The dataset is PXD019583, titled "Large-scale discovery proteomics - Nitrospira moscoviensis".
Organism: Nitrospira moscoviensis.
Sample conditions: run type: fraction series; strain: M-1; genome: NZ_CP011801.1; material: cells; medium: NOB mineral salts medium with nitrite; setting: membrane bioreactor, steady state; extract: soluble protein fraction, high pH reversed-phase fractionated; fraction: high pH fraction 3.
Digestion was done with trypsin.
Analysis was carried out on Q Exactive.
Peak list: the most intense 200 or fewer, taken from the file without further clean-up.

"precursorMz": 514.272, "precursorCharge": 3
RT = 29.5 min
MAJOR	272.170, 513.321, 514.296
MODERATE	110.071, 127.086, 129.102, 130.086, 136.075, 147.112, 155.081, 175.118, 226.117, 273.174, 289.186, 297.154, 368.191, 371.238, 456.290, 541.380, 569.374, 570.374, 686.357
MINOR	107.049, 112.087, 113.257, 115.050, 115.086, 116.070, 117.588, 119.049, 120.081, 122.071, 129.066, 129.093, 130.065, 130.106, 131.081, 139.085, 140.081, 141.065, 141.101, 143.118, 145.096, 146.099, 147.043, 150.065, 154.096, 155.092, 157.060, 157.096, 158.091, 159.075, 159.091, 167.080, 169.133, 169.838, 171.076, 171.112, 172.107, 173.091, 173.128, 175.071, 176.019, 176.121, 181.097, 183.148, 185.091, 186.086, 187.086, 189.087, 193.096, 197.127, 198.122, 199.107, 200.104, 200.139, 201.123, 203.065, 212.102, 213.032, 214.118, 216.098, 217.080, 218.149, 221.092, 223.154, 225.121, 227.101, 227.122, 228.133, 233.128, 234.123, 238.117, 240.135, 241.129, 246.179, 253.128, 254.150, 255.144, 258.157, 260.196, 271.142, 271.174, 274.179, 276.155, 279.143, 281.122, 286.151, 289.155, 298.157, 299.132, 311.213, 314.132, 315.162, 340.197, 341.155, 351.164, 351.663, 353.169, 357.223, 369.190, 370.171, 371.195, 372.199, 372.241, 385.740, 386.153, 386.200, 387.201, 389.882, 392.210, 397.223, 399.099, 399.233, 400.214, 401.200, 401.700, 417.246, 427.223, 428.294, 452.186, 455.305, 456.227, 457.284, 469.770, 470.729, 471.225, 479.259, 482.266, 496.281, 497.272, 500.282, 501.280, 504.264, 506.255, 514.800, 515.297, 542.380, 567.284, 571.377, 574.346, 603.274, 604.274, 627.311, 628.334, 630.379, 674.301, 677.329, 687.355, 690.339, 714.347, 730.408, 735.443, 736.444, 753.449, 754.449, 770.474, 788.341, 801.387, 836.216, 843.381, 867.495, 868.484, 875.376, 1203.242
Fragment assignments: 175.118: y1, 272.170: y2, 603.274: y5, 674.301: y6, 788.341: y7, 875.376: y8, 258.157: b2, 357.223: b3, 456.290: b4, 569.374: b5, 753.449: b7, 867.495: b8, 469.770: b9++, 158.091: y1-NH3, 255.144: y2-NH3, 370.171: y3-NH3, 241.129: b2-NH3, 340.197: b3-NH3, 735.443: b7-H2O, 428.294: a4, 541.380: a5, 281.122: internal PSN-H2O, 299.132: internal PSN, 112.087: imm. R-NH3, 176.121: y1 iso1, 273.174: y2 iso1, 274.179: y2 iso2, 542.380: a5 iso1, 570.374: b5 iso1, 571.377: b5 iso2, 604.274: y5 iso1, 736.444: b7-H2O iso1, 754.449: b7 iso1
Peptide call: TRVVIPSNASEDPR (99%)
PTMs: none | Elemental formula: C64H109N21O23 | Matched intensity: 28% | From protein: ANTAR domain-containing protein (NITMOv2_1249, A0A0K2GAP7) | Protein positions: 103-116 | Neutral mass: 1539.794 Da | Residues whose order the peaks leave open: T1-R2, S10-D12